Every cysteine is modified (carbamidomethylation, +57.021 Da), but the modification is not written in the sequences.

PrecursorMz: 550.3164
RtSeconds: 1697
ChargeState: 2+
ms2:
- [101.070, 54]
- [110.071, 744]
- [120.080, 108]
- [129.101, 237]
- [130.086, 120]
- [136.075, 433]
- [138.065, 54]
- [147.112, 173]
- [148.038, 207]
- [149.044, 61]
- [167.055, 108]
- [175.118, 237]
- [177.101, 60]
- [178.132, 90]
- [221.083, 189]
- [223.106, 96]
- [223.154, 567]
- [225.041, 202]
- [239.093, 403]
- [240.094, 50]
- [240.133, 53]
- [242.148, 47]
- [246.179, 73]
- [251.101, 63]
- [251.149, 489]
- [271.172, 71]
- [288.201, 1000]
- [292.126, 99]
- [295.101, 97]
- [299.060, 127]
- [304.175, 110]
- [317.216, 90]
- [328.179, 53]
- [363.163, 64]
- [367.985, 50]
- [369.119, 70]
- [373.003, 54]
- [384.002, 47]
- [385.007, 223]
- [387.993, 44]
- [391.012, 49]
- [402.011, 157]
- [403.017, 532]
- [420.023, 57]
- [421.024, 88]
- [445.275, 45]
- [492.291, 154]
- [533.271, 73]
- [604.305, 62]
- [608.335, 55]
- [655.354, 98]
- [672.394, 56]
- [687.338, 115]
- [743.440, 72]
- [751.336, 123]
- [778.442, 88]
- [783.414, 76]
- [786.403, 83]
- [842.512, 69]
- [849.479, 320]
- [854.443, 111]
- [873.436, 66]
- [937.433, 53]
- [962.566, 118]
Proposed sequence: HLAGIYQAVK
How sure: 99%
Other candidates: -
Formula: C51H82N14O13; Theoretical neutral mass: 1098.6186 Da; Precursor mass error: -0.3 ppm; Explained intensity: 44%; Bond coverage: 8 of 9; Residues the ladder does not order: G4-I5
Annotation: 147.112 (y1) | 246.179 (y2) | 317.216 (y3) | 445.275 (y4) | 608.335 (y5) | 778.442 (y7) | 849.479 (y8) | 962.566 (y9) | 251.149 (b2) | 492.291 (b5) | 655.354 (b6) | 328.179 (b6++) | 783.414 (b7) | 854.443 (b8) | 129.101 (y1-H2O) | 130.086 (y1-NH3) | 304.175 (b3-H2O) | 223.154 (a2) | 242.148 (internal LAG) | 363.163 (internal YQA) | 101.070 (imm Q) | 110.071 (imm H) | 136.075 (imm Y)

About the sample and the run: Protease: trypsin. Data were collected on Q Exactive HF-X.